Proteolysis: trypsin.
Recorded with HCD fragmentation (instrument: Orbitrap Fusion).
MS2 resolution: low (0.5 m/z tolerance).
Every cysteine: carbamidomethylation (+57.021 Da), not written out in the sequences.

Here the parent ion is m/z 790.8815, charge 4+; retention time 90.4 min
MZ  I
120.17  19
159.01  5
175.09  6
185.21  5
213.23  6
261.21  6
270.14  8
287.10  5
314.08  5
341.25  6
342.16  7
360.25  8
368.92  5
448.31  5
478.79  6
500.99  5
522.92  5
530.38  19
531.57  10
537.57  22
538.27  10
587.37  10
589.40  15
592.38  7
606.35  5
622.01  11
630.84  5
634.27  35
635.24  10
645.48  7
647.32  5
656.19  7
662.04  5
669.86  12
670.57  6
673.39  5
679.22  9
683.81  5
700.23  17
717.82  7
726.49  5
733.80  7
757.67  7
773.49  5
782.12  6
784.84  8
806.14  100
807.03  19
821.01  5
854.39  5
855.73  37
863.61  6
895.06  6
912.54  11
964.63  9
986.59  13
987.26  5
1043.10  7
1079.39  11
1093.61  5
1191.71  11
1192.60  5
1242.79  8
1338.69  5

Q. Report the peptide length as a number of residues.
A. Peptide length = 28 residues.

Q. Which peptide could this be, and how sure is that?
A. RAYGWPEDSEFLVPDGVYDTFADGIGKR
Match confidence: 99%
Alternative assignments: none close

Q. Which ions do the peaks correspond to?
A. 175.09 = y1, 360.25 = y3, 530.38 = y5, 645.48 = y6, 863.61 = y8, 964.63 = y9, 1079.39 = y10, 1242.79 = y11, 622.01 = y11++, 700.23 = y13++, 757.67 = y14++, 806.14 = y15++, 855.73 = y16++, 1093.61 = y20++, 448.31 = b4, 634.27 = b5, 1191.71 = b10, 1338.69 = b11, 669.86 = b11++, 726.49 = b12++, 342.16 = y3-H2O, 587.37 = b10-H2O++, 120.17 = immonium F, 159.01 = immonium W, 635.24 = b5 isotope, 1192.60 = b10 isotope

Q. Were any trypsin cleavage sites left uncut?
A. Missed after R1 and K27; count 2.

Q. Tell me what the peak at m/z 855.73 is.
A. m/z 855.73 is labelled y16++, which refers to the last 16 residues (VPDGVYDTFADGIGKR), charge 2+.

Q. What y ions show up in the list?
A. y1, y3, y5, y6, y8, y9, y10, y11, y13, y14, y15, y16 and y20.

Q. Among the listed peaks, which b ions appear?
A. b4, b5, b10, b11 and b12.